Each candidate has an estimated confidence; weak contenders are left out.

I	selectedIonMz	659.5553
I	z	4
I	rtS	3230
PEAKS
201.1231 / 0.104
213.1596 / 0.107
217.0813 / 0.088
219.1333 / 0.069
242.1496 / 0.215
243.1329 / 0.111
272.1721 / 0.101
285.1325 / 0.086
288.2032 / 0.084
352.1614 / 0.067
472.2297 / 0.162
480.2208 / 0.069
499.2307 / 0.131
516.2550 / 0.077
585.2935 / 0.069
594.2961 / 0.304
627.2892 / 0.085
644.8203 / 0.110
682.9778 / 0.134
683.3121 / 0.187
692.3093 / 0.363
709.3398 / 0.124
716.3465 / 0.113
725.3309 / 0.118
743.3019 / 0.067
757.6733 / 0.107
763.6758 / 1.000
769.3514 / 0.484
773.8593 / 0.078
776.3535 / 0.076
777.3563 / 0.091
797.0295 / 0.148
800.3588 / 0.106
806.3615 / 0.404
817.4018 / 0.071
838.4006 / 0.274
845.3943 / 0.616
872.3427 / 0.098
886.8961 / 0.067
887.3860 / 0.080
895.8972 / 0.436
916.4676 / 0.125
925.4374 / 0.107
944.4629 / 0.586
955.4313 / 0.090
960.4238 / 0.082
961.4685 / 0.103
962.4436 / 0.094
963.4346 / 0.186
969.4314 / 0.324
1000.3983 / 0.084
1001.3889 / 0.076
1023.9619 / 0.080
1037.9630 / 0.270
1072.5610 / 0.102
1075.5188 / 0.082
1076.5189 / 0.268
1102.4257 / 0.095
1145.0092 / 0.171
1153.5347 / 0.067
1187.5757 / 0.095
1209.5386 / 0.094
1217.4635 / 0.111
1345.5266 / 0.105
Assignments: 219.1333 y2, 472.2297 b3, 716.3465 b5, 845.3943 b6, 944.4629 b7, 1072.5610 b8, 1187.5757 b9, 594.2961 b9^2, 644.8203 b10^2, 709.3398 b11^2, 773.8593 b12^2, 895.8972 b14^2, 969.4314 b15^2, 1037.9630 b16^2, 692.3093 b16^3, 725.3309 b17^3, 1145.0092 b18^2, 763.6758 b18^3, 806.3615 b19^3, 201.1231 y2-18, 585.2935 b9-18^2, 886.8961 b14-18^2, 887.3860 b14-17^2, 817.4018 a6, 916.4676 a7, 217.0813 internal-DT, 285.1325 internal-FH, 352.1614 internal-HVD, 480.2208 internal-HVDQ, 499.2307 internal-DFHV
Candidate: WERPFEVKDTEEEDFHVDQVT (confidence 0.99)
Modified residues: none
Chemical formula: C117H167N29O41
Share of listed intensity explained: 60%
Bond coverage: 15 of 20
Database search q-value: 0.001
Protein match: Alpha-1-antitrypsin (SERPINA1, P01009)
Protein positions: 218-238
Taxon: Homo sapiens
Neutral mass: 2634.192 Da
Peptide ends: one end was not made by the enzyme

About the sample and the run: The sample was obtained from Homo sapiens. Sample conditions: material: healthy skin; clinical group: healthy volunteer. Proteins were cut into peptides with trypsin. The peptide ions were fragmented by HCD; the mass spectrometer was Q Exactive.